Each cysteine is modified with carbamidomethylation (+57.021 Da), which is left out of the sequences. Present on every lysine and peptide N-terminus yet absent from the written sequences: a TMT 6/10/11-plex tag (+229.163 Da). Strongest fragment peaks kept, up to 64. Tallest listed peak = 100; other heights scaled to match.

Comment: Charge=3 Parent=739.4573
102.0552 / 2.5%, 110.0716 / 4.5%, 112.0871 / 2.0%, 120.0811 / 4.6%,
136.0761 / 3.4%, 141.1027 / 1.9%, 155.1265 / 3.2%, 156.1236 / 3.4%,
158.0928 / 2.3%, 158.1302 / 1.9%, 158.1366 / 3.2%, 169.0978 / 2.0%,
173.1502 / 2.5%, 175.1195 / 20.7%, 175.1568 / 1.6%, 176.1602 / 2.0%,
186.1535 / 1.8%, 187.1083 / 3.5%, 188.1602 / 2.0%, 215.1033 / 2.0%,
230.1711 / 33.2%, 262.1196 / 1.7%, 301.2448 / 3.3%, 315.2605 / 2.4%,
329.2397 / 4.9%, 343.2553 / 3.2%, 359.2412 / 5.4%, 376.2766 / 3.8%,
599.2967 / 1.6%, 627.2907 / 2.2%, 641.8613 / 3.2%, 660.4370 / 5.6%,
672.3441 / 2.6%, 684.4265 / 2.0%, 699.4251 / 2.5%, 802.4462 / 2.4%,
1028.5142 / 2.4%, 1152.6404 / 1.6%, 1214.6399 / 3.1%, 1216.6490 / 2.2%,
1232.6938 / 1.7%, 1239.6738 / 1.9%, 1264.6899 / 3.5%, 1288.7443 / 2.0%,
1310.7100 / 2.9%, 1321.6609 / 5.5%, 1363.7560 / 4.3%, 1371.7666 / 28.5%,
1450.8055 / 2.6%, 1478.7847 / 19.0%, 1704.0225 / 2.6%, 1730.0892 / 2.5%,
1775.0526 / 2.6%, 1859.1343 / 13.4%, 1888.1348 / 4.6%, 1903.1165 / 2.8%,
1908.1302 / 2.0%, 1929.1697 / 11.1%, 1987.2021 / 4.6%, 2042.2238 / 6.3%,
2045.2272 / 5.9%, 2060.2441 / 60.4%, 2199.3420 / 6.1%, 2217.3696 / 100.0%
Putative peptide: VIKEKENSLEAIR - 0.90
Modified residues: only the fixed ones
Formula: C90[13C]12H177N22[15N]3O28
Calculated monoisotopic mass: 2215.3509 Da
Precursor mass error: -0.4 ppm
Explained intensity: 21%
Bonds covered: 7 of 12
Observed mass: 2215.350 Da
Order taken from the database: K3-E4, K5-E6, N7-E10
Ion assignments:
Imm-E 102.06
Imm-R-17 112.09
y1-17 158.09
y1 175.12
whole tag 230.17
a1 301.24
b1 329.24
y3 359.24
y7 802.45
y9 1288.74
y11 1775.05
y12 1888.13
b11 1929.17

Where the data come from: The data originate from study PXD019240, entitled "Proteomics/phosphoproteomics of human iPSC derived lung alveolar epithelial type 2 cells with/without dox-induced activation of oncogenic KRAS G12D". Sample source (organism): Homo sapiens. Recorded for this sample: strain: iPSC line with NKX2-1 GFP and SFTPC tdTomato reporters; material: iPSC-derived alveolar epithelial type 2 cells; genotype: doxycycline-inducible KRAS G12D in AAVS1; extract: whole proteome; tmt mix: doxycycline vs vehicle. Protease for the digest: trypsin. The experiment used Q Exactive HF-X as its mass spectrometer. Fragment peaks have been charge-reduced to 1+ wherever their charge could be determined.